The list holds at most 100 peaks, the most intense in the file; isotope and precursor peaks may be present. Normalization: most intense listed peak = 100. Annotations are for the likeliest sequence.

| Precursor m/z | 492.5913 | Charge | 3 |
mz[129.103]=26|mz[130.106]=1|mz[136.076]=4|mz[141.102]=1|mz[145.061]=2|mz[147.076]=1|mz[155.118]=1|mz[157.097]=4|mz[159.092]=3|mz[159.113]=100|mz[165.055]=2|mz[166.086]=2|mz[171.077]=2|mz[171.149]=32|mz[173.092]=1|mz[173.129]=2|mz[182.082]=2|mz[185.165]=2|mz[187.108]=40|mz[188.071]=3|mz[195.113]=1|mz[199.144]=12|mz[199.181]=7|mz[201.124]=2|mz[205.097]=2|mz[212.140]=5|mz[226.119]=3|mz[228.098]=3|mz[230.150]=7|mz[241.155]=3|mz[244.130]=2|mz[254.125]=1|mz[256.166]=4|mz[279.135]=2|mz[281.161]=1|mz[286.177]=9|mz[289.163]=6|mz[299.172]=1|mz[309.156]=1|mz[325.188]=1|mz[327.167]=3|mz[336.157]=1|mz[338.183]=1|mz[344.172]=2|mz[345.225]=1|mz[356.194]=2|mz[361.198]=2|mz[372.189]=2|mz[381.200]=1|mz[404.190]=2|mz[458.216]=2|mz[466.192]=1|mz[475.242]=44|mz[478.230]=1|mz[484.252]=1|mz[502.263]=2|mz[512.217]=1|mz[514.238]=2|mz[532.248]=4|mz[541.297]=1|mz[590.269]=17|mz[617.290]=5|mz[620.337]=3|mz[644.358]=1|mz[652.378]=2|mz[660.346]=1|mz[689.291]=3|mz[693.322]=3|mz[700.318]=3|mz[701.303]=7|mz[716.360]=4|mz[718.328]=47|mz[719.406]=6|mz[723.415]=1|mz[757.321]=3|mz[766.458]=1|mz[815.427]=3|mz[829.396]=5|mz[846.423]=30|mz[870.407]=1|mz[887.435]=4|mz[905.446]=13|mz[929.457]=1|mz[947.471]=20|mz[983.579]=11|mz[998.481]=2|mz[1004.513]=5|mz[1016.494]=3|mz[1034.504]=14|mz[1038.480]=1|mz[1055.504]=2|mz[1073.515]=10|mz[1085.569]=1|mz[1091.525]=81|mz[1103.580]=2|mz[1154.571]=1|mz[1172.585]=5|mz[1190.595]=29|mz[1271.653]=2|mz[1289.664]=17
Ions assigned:
- y1, 205.097
- y2, 361.198
- y3, 475.242
- y4, 590.269
- y5, 718.328
- y6, 846.423
- y7, 947.471
- y8, 1034.504
- y9, 1091.525
- y10, 1190.595
- y11, 1289.664
- b2, 187.108
- b3, 286.177
- y2-NH3, 344.172
- y3-NH3, 458.216
- y5-H2O, 700.318
- y5-NH3, 701.303
- y6-NH3, 829.396
- y7-H2O, 929.457
- y8-H2O, 1016.494
- y9-H2O, 1073.515
- y10-H2O, 1172.585
- a2, 159.113
- int. VG-CO, 129.103
- int. GS, 145.061
- int. VG, 157.097
- int. VV-CO, 171.149
- int. VV, 199.144
- int. TK-H2O, 212.140
- int. VGS-H2O, 226.119
- int. TK, 230.150
- int. VGS, 244.130
- int. VVG, 256.166
- int. KQD, 372.189
- int. QDNR, 514.238
- Imm-W, 159.092
- int. VG-CO+i, 130.106
What it could be:
1. SVVVGSTKQDNRW (0.99)
Elemental formula: C63H102N20O21 | Calculated mass: 1474.7528 Da | Precursor mass error: -0.5 ppm | Share of listed intensity explained: 78% | Backbone bonds with an ion: 11 of 12 | Source protein: D-aspartate oxidase 2 (ddo-2, Q19564) | Location: 231-243 | Residues whose order the peaks leave open: S1-V2

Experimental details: The sample was prepared from Caenorhabditis elegans. Experimental condition: strain: syp-4::ha(ie29); gfp::cosa-1(meIs8); genotype: HA-tagged SYP-4, GFP-tagged COSA-1; material: meiotic nuclei from germline; time: young adult (48 hours after L1); medium: peptone-enriched nematode growth medium with E. coli OP50; treatment: bait: anti-HA antibody (SYP-4::HA); extract: anti-HA immunoprecipitation, in-gel digestion. Proteins were subjected to digestion with chymotrypsin.